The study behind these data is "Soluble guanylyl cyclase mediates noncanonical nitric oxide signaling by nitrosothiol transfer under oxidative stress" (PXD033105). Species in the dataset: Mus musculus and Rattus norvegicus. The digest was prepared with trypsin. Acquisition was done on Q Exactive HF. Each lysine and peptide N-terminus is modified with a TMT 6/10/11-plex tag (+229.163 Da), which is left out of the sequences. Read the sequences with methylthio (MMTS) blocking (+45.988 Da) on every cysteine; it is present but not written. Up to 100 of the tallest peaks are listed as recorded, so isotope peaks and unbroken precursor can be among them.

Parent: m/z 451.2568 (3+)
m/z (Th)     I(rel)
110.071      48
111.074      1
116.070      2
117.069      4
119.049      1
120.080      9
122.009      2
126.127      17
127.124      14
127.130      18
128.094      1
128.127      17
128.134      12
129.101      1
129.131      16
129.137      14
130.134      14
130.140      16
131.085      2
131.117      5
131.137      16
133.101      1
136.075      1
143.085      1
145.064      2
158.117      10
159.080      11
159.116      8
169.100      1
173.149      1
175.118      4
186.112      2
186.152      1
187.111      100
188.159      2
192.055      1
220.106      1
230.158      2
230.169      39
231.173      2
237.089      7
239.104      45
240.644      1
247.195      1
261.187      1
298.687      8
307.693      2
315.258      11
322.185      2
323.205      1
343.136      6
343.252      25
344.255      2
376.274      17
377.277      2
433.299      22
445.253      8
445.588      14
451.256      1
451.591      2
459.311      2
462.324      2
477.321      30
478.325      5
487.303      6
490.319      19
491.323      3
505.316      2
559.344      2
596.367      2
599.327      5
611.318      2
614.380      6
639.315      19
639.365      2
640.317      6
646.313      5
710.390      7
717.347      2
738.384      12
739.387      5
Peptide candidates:
1) LFCVHTK: 0.98
Mass error: -5.3 ppm
Explained intensity: 61%
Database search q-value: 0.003
Observed mass: 1350.749 Da
Assigned peaks: H immonium = 110.071 | intact tag = 230.169 | y2 = 477.321 | b1 = 343.252 | b2 = 490.319 | b3 = 639.315 | reporter ion = 127.130 | y1 = 376.274 | reporter ion = 128.127 | reporter ion = 126.127 | reporter ion = 129.131 | reporter ion = 130.140 | reporter ion = 131.137 | reporter ion = 130.134 | reporter ion = 127.124 | reporter ion = 129.137 | reporter ion = 128.134 | b4 = 738.384 | a1 = 315.258 | F immonium = 120.080 | prec-H2O³⁺ = 445.253 | y3-H2O²⁺ = 298.687 | a4 = 710.390 | b3 13C = 640.317 | y3 = 614.380 | b4 13C = 739.387 | y2 13C = 478.325 | b2 13C = 491.323 | b1 13C = 344.255 | a3 = 611.318 | y3²⁺ = 307.693 | a2 = 462.324 | prec³⁺ 13C = 451.591 | intact tag 13C = 231.173 | y2-H2O²⁺ = 230.158 | y3-H2O = 596.367 | y2-H2O = 459.311 | y1 13C = 377.277 | prec³⁺ = 451.256 | H immonium 13C = 111.074